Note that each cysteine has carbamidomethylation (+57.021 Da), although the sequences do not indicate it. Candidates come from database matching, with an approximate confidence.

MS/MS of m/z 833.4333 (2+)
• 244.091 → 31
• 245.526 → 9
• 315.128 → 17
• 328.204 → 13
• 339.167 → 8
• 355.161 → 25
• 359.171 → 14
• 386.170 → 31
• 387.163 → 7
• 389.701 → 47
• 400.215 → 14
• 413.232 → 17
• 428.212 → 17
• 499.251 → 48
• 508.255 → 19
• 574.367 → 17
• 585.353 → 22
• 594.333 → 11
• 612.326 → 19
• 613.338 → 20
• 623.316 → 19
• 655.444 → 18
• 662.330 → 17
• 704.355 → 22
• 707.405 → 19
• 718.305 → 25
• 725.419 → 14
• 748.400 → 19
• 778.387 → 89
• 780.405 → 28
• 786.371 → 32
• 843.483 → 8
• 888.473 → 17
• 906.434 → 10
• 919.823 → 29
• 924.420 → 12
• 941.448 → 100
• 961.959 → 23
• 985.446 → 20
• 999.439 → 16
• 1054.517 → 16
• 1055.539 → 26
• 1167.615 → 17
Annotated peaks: 1054.52 is y9, 1167.62 is y10 +I, 315.13 is b3 +DAQ, 386.17 is b4 +A, 499.25 is b5 +I, 612.33 is b6 +I, 594.33 is b6-H2O
Ranking: {"DAQAIIACMKAFQAK": "90%"}
Calculated monoisotopic mass: 1664.8378 Da | Explained intensity: 16% | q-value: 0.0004 | Precursor neutral mass: 1664.852 Da

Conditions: Origin (species): Caulobacter vibrioides NA1000. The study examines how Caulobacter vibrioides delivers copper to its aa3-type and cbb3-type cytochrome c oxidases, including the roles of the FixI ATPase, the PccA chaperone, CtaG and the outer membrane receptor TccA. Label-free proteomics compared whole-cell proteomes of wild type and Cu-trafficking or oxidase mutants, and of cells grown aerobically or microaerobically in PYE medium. Conditions of this sample: strain: NA1000; material: whole cells. Proteolysis: trypsin. The mass spectrometer used for acquisition was timsTOF Pro.